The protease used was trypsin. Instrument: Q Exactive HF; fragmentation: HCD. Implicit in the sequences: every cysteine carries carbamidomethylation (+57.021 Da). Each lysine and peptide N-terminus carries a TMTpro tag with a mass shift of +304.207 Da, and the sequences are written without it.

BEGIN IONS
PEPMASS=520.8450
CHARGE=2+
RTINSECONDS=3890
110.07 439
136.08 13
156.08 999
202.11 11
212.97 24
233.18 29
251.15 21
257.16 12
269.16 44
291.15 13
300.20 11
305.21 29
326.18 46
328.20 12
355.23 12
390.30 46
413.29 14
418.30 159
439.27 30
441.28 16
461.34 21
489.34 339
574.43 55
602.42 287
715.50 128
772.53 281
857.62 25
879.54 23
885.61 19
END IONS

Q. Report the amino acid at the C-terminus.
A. Histidine (H)

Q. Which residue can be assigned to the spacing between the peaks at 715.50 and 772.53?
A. The spacing comes out at 57.03. That corresponds to glycine (G), residue mass 57.02.

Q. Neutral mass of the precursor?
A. Using (m/z − 1.00728) × 2, the mass is 1039.675 Da.

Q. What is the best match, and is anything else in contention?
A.
1. LAILGIH 0.99

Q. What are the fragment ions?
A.
110.07  H immonium
156.08  y1
251.15  y2-H2O
269.16  y2
305.21  intact tag
326.18  y3
355.23  AILG internal
390.30  a1
418.30  b1
439.27  y4
461.34  a2
489.34  b2
574.43  a3
602.42  b3
715.50  b4
772.53  b5
857.62  a6
885.61  b6